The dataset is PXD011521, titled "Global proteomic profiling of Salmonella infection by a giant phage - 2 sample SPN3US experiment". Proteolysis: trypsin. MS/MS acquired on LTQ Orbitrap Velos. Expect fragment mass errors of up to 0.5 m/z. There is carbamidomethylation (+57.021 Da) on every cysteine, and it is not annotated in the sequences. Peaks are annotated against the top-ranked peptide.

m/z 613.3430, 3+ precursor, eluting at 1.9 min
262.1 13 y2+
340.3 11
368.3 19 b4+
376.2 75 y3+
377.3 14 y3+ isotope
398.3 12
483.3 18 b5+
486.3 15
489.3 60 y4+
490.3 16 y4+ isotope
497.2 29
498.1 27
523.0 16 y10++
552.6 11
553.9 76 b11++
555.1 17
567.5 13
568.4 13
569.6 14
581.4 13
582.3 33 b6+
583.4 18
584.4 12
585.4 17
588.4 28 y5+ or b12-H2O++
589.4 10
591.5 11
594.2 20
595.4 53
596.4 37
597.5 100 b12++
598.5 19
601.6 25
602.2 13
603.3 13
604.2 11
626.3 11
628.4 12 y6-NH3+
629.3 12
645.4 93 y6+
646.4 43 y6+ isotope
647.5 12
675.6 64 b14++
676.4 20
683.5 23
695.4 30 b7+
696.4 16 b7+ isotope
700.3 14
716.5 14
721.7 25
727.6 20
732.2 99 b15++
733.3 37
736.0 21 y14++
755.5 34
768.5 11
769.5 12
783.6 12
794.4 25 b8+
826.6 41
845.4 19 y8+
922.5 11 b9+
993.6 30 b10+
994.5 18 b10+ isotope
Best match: [Delta:H(2)C(2)]-GGNIDVLVQALSGVLNSR - probable, 85%
Modifications: an acetaldehyde adduct on the N-terminus | Calculated mass: 1837.0058 Da | Intensity explained: 56% | Bond coverage: 12 of 17 | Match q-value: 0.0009 | Observed mass: 1837.007 Da | Stretches of unproven order: G1-I4, G13-V14, S17-R18